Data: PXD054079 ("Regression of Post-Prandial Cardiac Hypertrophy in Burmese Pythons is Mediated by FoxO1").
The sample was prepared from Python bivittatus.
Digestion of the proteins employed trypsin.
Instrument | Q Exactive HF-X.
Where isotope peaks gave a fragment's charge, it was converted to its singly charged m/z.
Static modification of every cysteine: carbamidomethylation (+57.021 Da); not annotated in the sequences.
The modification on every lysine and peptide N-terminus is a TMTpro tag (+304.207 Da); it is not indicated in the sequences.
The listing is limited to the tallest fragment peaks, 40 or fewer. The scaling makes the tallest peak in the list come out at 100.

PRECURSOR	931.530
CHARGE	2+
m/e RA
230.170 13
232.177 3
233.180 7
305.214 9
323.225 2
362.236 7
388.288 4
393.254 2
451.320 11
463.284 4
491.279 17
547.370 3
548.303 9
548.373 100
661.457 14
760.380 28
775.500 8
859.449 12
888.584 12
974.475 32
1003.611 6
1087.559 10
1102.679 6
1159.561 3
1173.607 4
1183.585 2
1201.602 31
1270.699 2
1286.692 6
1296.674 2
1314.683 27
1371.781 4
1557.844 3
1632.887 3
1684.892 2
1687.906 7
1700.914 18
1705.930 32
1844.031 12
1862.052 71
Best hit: GEGPDVDLNLPK (prob. 99%)
Molecular formula: C70[13C]14H138N16[15N]4O26
Monoisotopic mass: 1861.0442 Da
Explained intensity: 79%
Bond coverage: 10 of 11
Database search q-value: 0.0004
Source protein: LOW QUALITY PROTEIN: neuroblast differentiation-associated protein AHNAK-like (LOC103063636, A0A9F5N5L0)
Position in protein: 229-240
Precursor neutral mass: 1861.045 Da
Stretches of unproven order: P4-D5
Marked peaks: y1 at 451.320; y2 at 548.373; y3 at 661.457; y4 at 775.500; y5 at 888.584; y6 at 1003.611; y7 at 1102.679; y10 at 1371.781; b1 at 362.236; b2 at 491.279; b3 at 548.303; b5 at 760.380; b6 at 859.449; b7 at 974.475; b8 at 1087.559; b9 at 1201.602; b10 at 1314.683; b9-H2O at 1183.585; b10-H2O at 1296.674; a2 at 463.284; a9 at 1173.607; a10 at 1286.692; precursor at 1862.052; tag ion at 305.214